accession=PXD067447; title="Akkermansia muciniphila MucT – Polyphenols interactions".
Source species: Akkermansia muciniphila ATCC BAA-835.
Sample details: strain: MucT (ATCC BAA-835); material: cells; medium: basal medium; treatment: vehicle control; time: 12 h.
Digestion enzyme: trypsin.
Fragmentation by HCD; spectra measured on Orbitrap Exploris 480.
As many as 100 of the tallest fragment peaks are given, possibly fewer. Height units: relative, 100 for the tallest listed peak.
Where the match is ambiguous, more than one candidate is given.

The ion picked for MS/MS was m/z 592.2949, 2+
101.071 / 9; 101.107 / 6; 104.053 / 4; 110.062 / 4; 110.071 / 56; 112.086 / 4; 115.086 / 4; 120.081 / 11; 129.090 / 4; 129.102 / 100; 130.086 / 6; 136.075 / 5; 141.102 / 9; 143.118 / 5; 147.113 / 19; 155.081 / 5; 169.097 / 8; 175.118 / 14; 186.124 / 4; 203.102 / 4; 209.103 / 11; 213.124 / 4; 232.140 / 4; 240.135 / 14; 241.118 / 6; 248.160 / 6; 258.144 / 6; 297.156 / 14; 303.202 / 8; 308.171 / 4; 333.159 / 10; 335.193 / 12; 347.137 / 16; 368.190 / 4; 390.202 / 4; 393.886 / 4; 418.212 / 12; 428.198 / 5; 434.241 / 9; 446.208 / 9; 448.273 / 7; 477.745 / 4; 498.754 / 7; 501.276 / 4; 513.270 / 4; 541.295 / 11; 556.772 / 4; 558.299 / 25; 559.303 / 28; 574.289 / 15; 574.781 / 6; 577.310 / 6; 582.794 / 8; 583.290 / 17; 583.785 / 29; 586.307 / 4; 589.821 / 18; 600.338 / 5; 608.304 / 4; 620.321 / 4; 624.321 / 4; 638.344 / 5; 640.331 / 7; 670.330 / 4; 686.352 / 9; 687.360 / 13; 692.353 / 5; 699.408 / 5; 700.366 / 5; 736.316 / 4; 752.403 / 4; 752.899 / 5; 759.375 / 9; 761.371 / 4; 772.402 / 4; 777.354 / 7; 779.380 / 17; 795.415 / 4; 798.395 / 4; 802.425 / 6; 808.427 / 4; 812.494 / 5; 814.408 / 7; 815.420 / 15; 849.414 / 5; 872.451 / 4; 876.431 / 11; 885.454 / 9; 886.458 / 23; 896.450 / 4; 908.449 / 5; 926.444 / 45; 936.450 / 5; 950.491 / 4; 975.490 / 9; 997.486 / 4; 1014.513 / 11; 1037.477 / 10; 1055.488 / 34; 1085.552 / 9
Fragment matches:
101.107,a1
120.081,immonium F
129.102,y1-H2O
130.086,y1-NH3
147.113,y1
240.135,b2-H2O
241.118,b2-NH3
248.160,y2
258.144,b2
335.193,y3
448.273,y4
559.303,y5-H2O
577.310,y5
583.290,precursor-H2O 2+
583.785,precursor-NH3 2+
692.353,y6
736.316,b6
761.371,y7-H2O
779.380,y7
908.449,y8-H2O
926.444,y8
1037.477,b9
1055.488,y9
Leading candidate: KEFSDELSTK, probability 0.99
Modified residues: none; Theoretical neutral mass: 1182.5768 Da; Error: -1.3 ppm; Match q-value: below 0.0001; Protein match: Carboxyl-terminal protease (Amuc_1631, B2UM07); Organism: Akkermansia muciniphila; Observed mass: 1182.575 Da; Residues whose order the peaks leave open: none